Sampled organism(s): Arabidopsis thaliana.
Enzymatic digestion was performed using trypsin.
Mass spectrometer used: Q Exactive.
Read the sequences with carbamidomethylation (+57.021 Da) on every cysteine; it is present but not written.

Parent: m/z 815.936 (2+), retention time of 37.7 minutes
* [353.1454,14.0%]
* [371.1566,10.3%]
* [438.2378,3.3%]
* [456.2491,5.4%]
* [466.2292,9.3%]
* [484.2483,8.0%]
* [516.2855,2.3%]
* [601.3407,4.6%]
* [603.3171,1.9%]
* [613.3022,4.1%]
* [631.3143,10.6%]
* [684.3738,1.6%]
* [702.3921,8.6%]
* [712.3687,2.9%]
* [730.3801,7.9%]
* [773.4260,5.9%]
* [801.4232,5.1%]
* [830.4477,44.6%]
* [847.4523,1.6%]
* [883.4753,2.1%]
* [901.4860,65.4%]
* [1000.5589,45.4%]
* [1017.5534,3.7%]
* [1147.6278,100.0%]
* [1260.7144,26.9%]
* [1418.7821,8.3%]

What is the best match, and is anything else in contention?
DPGTIFVAGATGQAGIR
Conf.: 0.99
Other contenders: -

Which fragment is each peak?
1147.6278 y12 | 901.4860 y10 | 1000.5589 y11 | 830.4477 y9 | 1260.7144 y13 | 353.1454 b4-H2O | 631.3143 b6 | 371.1566 b4 | 466.2292 b5-H2O | 702.3921 y7 | 1418.7821 y15 | 484.2483 b5 | 730.3801 b7 | 773.4260 y8 | 456.2491 a5 | 801.4232 b8 | 601.3407 y6 | 613.3022 b6-H2O | 712.3687 b7-H2O | 516.2855 int PGTIF | 883.4753 y10-H2O | 603.3171 a6 | 684.3738 y7-H2O